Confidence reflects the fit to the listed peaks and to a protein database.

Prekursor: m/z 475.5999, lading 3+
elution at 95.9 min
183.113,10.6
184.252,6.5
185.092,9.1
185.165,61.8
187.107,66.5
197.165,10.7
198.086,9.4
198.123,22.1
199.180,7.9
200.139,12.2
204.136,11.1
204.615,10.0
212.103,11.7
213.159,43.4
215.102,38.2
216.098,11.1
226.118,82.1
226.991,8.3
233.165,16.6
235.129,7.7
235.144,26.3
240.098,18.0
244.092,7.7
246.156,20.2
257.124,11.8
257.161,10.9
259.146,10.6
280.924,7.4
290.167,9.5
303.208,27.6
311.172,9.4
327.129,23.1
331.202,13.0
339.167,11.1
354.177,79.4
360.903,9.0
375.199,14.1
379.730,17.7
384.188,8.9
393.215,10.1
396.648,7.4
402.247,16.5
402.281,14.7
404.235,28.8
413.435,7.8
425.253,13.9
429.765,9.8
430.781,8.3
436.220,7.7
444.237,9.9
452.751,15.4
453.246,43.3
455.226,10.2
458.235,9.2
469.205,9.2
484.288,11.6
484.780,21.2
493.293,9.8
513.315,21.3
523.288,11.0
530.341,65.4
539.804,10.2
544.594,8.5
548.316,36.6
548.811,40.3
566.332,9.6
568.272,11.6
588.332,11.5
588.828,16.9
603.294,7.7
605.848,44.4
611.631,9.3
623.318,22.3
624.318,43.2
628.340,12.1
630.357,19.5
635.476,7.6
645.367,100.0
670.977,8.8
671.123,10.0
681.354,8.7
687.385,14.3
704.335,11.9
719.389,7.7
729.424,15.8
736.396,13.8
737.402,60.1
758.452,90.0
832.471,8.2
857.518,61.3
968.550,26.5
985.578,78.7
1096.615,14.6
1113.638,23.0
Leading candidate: VDPQQVIDQVRK
Assignment confidence: very strong
PTMs: none; Calculated mass: 1423.7783 Da; Mass error: -0.3 ppm; Bonds covered: 8 of 11; Measured neutral mass: 1423.778 Da
Explained peaks:
mz,ion
185.165,VI-CO internal
187.107,a2
198.123,PQ-CO internal
213.159,VI internal
215.102,b2
216.098,DQ-CO internal
226.118,PQ internal
244.092,DQ internal
257.124,QQ internal
257.161,y4-NH3²⁺
354.177,PQQ internal
379.730,y6²⁺
402.281,y3
404.235,y10³⁺
453.246,PQQV internal
469.205,DPQQ internal
484.288,y8-H2O²⁺
484.780,y8-NH3²⁺
493.293,y8²⁺
513.315,y4-NH3
530.341,y4
548.316,y9-H2O²⁺
548.811,y9-NH3²⁺
566.332,PQQVI internal
568.272,b5
605.848,y10²⁺
628.340,y5-NH3
645.367,y5
681.354,PQQVID internal
758.452,y6
857.518,y7
968.550,y8-NH3
985.578,y8
1096.615,y9-NH3
1113.638,y9

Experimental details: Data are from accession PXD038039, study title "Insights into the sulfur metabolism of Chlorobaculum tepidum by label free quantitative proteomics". The sample is from Chlorobaculum tepidum TLS. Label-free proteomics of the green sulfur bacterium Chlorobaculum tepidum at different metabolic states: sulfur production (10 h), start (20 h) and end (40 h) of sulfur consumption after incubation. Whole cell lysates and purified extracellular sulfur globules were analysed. Recorded for this sample: material: whole cell lysate; time: 40 hours post incubation. The digestion used trypsin. Which fragmentation method? HCD.